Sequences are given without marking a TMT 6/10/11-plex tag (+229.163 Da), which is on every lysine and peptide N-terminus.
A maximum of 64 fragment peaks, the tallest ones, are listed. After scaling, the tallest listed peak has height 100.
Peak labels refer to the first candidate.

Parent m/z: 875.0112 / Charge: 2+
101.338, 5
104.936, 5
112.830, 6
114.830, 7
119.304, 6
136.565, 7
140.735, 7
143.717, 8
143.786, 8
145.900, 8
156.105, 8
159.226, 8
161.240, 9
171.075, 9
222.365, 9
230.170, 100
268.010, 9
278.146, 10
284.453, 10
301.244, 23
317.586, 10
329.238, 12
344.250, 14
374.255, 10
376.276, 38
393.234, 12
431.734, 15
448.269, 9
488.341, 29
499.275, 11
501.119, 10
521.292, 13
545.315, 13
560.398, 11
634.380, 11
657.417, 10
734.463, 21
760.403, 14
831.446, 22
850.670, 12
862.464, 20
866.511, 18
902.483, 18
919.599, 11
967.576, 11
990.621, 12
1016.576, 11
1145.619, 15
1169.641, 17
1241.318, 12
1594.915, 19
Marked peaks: y1 = 376.276, y3 = 560.398, y5 = 734.463, b1 = 329.238, b3 = 545.315, b5 = 760.403, b6 = 831.446, b7 = 902.483, a1 = 301.244, prec-NH3++ = 866.511, intact tag = 230.170
Match: VSESQAALSSALK, very strong
Chemical formula: C70[13C]8H135N17[15N]2O25
Matched intensity: 40%
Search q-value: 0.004
Observed mass: 1748.008 Da
Residues whose order the peaks leave open: S2-E3, S4-Q5, A11-L12

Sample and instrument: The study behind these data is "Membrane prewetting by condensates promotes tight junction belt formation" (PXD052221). The specimen is from Canis lupus familiaris. Experimental condition: strain: MDCK-II. For digestion, trypsin was used. Measured on Orbitrap Fusion Lumos.